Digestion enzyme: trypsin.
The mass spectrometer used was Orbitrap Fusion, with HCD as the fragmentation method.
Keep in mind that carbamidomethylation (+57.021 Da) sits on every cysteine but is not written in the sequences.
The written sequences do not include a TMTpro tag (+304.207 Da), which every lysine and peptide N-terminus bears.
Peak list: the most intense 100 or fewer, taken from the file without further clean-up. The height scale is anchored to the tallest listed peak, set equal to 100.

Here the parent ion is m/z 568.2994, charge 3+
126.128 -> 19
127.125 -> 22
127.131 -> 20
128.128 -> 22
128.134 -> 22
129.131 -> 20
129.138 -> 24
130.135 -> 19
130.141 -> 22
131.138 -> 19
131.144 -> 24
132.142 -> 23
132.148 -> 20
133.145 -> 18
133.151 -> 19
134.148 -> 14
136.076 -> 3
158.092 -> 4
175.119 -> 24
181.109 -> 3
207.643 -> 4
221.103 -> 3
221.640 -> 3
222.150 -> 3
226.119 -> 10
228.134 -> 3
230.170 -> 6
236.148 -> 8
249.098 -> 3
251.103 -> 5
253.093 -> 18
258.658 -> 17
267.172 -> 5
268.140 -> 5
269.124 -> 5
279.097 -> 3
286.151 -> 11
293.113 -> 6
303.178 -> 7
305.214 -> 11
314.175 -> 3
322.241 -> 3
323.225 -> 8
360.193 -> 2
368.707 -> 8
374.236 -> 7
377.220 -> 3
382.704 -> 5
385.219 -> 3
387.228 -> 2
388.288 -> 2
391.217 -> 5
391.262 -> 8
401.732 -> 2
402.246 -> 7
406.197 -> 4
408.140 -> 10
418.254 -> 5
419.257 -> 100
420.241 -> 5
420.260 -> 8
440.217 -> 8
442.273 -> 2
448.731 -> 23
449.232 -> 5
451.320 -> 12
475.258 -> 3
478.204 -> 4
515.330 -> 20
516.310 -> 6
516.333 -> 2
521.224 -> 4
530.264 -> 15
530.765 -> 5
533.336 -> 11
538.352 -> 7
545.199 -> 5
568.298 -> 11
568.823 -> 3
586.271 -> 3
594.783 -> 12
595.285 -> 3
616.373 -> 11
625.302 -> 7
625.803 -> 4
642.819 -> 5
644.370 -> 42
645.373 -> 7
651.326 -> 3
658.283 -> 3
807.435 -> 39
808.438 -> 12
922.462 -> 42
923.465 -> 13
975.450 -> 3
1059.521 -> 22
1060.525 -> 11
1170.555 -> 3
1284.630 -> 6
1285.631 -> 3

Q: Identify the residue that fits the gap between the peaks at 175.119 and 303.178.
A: With a residue mass of 128.059, glutamine (Q) matches the gap of 128.059.

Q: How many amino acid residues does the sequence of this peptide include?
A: The peptide has 11 residues.

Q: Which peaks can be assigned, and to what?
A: 126.128: reporter, 127.125: reporter, 127.131: reporter, 128.128: reporter, 128.134: reporter, 129.131: reporter, 129.138: reporter, 130.135: reporter, 130.141: reporter, 131.138: reporter, 131.144: reporter, 132.142: reporter, 132.148: reporter, 133.145: reporter, 133.151: reporter, 134.148: reporter, 136.076: imm Y, 158.092: y1-NH3+, 175.119: y1+, 226.119: PQ internal, 228.134: VQ internal, 251.103: DY-CO internal, 253.093: HD internal, 279.097: DY internal, 286.151: y2-NH3+, 293.113: YE internal, 303.178: y2+, 305.214: whole tag, 314.175: y5-NH3++, 382.704: b4-NH3++, 385.219: y3-NH3+, 391.217: b4++, 391.262: a1+, 402.246: y3+, 406.197: YEL internal, 408.140: DYE internal, 419.257: b1+, 420.260: b1+ iso1, 440.217: b5-NH3++, 448.731: b5++, 449.232: b5++ iso1, 478.204: PQHD internal, 515.330: y4+, 516.310: b2+, 516.333: y4+ iso1, 521.224: DYEL internal, 530.264: b6++, 530.765: b6++ iso1, 545.199: HDYE internal, 568.298: precursor+++, 586.271: b7-NH3++, 594.783: b7++, 595.285: b7++ iso1, 616.373: a3+, 642.819: y10++, 644.370: b3+, 645.373: b3+ iso1, 651.326: b8++, 807.435: y6+, 808.438: y6+ iso1, 922.462: y7+, 923.465: y7+ iso1, 1059.521: b6+, 1060.525: b6+ iso1, 1170.555: b7-H2O+, 1284.630: y10+, 1285.631: y10+ iso1

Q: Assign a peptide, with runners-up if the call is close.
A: NPQHDYELVQR (prob. 99%)

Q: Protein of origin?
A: Mitogen-activated protein kinase kinase kinase kinase (Map4k5, A0A8I6AJ75), residues 15 to 25.

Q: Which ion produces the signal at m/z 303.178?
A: Ion y2+ is the peak at m/z 303.178: the last 2 residues (QR), charge 1+.

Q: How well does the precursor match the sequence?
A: Error +0.3 ppm vs. calculated m/z 568.2993.